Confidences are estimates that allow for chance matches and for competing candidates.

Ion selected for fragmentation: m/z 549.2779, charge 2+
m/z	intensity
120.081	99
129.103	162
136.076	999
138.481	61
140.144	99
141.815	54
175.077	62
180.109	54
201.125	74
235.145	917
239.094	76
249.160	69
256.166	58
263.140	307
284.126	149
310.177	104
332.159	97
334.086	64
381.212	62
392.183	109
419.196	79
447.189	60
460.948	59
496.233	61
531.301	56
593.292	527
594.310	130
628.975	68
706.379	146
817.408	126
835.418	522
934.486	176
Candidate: YVELPDAYK
Chance of being right: 0.99
Lower-ranked matches: none in contention
Modifications: none | Formula: C52H76N10O16 | Calculated monoisotopic mass: 1096.5441 Da | Precursor mass error: -2.6 ppm | Measured neutral mass: 1096.541 Da | Residues the ladder does not order: Y8-K9
Assigned peaks: 136.076 -> immonium Y, 235.145 -> a(2), 593.292 -> y(5), 835.418 -> y(7), 263.140 -> b(2), 934.486 -> y(8), 129.103 -> y(1)-18, 284.126 -> internal-PDA, 706.379 -> y(6), 817.408 -> y(7)-18, 392.183 -> b(3), 310.177 -> y(2), 381.212 -> y(3), 496.233 -> y(4), 447.189 -> internal-PDAY

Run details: The proteins had been digested by trypsin. Run on LTQ Orbitrap Elite, fragmented with HCD.